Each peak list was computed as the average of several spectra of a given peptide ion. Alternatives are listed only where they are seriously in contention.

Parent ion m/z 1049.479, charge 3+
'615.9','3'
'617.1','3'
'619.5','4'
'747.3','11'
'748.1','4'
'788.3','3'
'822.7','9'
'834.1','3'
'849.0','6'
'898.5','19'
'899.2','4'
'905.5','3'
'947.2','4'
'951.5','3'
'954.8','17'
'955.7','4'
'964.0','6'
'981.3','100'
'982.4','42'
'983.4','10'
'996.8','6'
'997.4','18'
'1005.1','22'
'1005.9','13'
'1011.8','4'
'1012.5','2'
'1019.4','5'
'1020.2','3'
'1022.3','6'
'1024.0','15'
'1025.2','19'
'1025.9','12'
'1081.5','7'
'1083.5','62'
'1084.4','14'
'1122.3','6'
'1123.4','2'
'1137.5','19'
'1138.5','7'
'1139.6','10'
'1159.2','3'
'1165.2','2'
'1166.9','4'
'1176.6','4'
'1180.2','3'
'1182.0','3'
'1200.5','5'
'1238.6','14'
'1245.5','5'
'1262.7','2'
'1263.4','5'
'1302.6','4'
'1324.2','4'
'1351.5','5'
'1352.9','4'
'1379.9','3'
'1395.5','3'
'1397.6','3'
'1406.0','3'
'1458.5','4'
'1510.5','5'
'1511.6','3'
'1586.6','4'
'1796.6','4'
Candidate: LPM(ox)NFQPYDSDADWVITGVPFDMATSGR
How sure: very likely, 90%
Intensity explained: 55%
Backbone bonds with an ion: 8 of 27
From protein: Agmatinase (speB, P60651)
Assignments: y_9 at 981.3, y_11 at 1137.5, y_12 at 1238.6, y_13 at 1351.5, y_22++ at 1200.5, b_6 at 747.3, b_12 at 1395.5, b_13 at 1510.5, b_14++ at 849.0, b_15++ at 898.5, b_16++ at 954.8, b_19++ at 1083.5, b_18-H2O++ at 1025.2, y_9 isotope at 982.4, y_11 isotope at 1138.5, b_13 isotope at 1511.6

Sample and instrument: The sample was taken from Escherichia coli. Note that fragmentation was by CID. Fragment m/z values are accurate only to about 0.5.